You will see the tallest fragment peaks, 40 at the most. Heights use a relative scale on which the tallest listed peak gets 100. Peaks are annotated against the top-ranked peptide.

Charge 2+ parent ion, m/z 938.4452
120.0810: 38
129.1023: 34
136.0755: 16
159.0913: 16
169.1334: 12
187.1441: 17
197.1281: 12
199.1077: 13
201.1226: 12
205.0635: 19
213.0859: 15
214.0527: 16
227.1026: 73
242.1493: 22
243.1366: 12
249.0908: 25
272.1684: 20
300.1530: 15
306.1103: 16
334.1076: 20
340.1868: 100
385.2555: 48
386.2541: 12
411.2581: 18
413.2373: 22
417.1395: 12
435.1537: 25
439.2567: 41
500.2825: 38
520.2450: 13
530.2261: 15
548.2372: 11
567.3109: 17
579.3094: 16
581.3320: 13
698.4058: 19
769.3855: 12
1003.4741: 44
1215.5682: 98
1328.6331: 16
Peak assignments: 272.17 = y2+ +PR; 385.26 = y3+ +L; 500.28 = y4+ +D; 769.39 = y7+ +GPD; 1003.47 = y9+ +SF; 1215.57 = y11+ +PD; 1328.63 = y12+ +L; 249.09 = b2+ +TM(+15.99); 306.11 = b3+ +G; 435.15 = b4+ +E; 548.24 = b5+ +L; 417.14 = b4-H2O+; 530.23 = b5-H2O+; 520.25 = a5+; 205.06 = internal-M(+15.99)G; 213.09 = internal-PD; 300.15 = internal-GEL; 334.11 = internal-M(+15.99)GE; 413.24 = internal-GELL; 439.26 = internal-LLPD; 120.08 = immonium F
Candidate: TM(+15.99)GELLPDSFGPDDLPR
Confidence in the match: near certain, 99%
Could also be: n/a
PTMs: oxidation on M2; Theoretical neutral mass: 1874.8720 Da; Share of listed intensity explained: 56%; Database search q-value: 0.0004; Measured neutral mass: 1874.876 Da; Residues the ladder does not order: T1-M2, P7-D8, S9-F10, G11-D13, P16-R17

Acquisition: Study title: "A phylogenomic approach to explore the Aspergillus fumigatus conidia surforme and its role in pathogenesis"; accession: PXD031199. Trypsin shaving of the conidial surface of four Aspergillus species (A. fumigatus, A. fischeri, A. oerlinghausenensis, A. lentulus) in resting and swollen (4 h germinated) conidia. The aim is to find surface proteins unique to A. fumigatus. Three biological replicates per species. Experimental condition: material: conidial surface peptides (trypsin shaving); medium: potato dextrose agar. Digestion: trypsin. The instrument used was Q Exactive HF.